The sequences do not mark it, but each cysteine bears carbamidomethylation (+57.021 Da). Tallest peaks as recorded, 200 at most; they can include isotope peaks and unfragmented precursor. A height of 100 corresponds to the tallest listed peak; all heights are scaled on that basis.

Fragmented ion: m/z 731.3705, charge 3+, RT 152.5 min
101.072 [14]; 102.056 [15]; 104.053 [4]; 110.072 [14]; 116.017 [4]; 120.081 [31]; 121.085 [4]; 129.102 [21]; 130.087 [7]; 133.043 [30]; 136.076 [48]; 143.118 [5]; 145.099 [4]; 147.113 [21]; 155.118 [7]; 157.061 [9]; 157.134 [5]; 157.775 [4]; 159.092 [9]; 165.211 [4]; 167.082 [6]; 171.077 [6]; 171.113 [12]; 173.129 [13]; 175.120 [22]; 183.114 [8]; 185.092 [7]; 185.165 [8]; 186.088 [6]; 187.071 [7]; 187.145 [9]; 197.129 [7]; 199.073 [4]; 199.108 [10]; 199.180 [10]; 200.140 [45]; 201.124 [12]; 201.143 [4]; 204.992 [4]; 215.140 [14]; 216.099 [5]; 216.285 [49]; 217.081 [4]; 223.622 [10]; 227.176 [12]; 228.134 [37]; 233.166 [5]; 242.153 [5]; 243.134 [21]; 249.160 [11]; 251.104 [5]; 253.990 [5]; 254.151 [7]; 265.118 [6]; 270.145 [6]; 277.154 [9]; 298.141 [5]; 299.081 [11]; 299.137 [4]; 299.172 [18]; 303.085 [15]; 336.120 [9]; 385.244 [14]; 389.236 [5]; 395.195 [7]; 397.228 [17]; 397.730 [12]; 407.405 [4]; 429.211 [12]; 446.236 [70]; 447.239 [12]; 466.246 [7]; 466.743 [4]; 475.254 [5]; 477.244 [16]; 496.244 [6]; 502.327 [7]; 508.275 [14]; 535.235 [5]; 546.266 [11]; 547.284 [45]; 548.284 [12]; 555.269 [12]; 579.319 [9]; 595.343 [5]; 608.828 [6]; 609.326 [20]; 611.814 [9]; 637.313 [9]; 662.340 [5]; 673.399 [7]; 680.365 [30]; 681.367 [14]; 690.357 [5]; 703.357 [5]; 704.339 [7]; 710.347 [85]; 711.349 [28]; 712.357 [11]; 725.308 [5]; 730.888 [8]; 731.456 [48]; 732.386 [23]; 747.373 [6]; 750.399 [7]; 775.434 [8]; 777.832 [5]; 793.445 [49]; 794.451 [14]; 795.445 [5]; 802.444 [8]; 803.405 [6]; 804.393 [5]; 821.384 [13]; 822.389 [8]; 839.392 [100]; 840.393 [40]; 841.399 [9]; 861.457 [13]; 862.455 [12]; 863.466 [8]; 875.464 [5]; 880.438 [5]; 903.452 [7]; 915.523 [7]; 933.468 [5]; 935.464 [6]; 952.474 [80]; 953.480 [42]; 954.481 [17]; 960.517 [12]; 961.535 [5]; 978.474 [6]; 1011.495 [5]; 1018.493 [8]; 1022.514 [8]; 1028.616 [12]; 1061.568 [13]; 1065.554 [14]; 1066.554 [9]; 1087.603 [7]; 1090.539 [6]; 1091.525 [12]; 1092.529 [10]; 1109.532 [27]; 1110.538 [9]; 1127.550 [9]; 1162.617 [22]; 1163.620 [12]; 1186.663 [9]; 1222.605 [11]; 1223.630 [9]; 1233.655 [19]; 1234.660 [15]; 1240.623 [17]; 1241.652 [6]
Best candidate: TPPEAIALCSSLLEYTPSSR
Posterior probability: 0.99
Close rivals: none
Calculated mass: 2191.0831 Da; Precursor mass error: +3.0 ppm; Intensity explained: 52%; Residues the ladder does not order: T1-P2, P3-A5, C9-S11, P17-S19
Peak annotations: 102.056: Imm-E, 133.043: Imm-C(cam), 136.076: Imm-Y, 167.082: int(PS-H2O), 171.113: a2, 173.129: int(SL-CO), 175.120: y1, 183.114: int(SL-H2O), 185.092: int(PS), 199.108: b2, 199.180: int(LL-CO), 201.124: int(SL), 215.140: int(LE-CO), 223.622: y4²⁺, 227.176: int(LL), 243.134: int(LE), 265.118: int(YT), 298.141: int(PEA), 395.195: int(PPEA), 429.211: y4-NH3, 446.236: y4, 447.239: y4+i, 496.244: b5, 508.275: int(PPEAI), 547.284: y5, 548.284: y5+i, 595.343: int(PEAIAL), 609.326: b6, 680.365: b7, 681.367: b7+i, 710.347: y6, 711.349: y6+i, 712.357: y6+2i, 775.434: b8-H2O, 793.445: b8, 794.451: b8+i, 821.384: y7-H2O, 822.389: y7-H2O+i, 839.392: y7, 840.393: y7+i, 841.399: y7+2i, 935.464: b9-H2O, 952.474: y8, 953.480: y8+i, 954.481: y8+2i, 1065.554: y9, 1066.554: y9+i, 1109.532: b11-H2O, 1110.538: b11-H2O+i, 1127.550: b11, 1222.605: b12-H2O, 1240.623: b12

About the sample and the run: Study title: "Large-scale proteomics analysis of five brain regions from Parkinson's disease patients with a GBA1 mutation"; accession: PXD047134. organism=Homo sapiens. Sample details: material: brain tissue; clinical group: idiopathic Parkinson's disease. Protein cleavage by trypsin. The spectra come from Q Exactive HF, and fragmentation was by HCD.